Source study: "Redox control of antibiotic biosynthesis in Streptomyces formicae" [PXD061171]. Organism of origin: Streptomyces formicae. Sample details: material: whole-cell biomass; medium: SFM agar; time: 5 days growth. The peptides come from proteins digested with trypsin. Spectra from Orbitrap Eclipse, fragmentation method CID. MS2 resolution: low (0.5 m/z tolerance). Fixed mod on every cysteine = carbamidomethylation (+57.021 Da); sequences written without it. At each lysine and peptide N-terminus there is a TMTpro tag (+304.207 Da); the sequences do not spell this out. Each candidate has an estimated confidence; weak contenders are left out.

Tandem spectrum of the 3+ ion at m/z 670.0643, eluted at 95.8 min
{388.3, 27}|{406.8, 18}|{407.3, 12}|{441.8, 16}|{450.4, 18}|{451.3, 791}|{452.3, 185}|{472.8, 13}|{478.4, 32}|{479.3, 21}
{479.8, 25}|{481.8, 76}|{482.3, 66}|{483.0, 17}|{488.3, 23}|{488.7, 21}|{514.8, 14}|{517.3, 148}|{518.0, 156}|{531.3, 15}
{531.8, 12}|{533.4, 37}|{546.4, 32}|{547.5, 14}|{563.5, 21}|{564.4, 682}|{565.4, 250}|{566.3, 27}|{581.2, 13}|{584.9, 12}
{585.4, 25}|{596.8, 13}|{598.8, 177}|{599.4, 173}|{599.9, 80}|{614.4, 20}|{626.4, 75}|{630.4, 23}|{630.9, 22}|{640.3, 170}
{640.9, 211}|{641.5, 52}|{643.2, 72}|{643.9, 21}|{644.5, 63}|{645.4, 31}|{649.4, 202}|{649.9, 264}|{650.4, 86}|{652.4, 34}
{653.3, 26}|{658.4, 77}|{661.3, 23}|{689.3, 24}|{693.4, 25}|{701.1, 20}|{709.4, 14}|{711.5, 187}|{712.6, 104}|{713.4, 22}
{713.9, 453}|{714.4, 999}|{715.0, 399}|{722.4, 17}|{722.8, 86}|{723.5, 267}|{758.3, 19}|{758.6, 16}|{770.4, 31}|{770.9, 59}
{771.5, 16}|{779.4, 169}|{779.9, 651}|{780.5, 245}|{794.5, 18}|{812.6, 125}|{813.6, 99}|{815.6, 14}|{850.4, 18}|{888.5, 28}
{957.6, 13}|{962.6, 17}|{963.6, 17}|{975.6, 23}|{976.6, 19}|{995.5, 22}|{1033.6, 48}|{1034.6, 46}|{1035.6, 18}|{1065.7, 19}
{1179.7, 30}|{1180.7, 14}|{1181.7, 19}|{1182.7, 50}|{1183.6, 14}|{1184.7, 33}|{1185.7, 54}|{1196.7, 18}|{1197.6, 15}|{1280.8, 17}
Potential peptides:
* LLIGGGM[+15.9949]AYTFLK (99%)
Chemical formula: C82[13C]14H156N16[15N]4O23S | Theoretical neutral mass: 2007.1724 Da | Share of listed intensity explained: 47% | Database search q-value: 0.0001
Fragment annotation: 451.3 is y1, 452.3 is y1 iso1, 481.8 is b7 2+, 517.3 is b8 2+, 546.4 is y2-H2O, 547.5 is y2-H2O iso1, 564.4 is y2, 565.4 is y2 iso1, 598.8 is b9 2+, 640.3 is b10-H2O 2+, 649.4 is b10 2+, 711.5 is y3, 712.6 is y3 iso1, 713.9 is b11-H2O 2+, 722.8 is b11 2+, 779.9 is b12 2+, 812.6 is y4, 975.6 is y5, 1033.6 is b8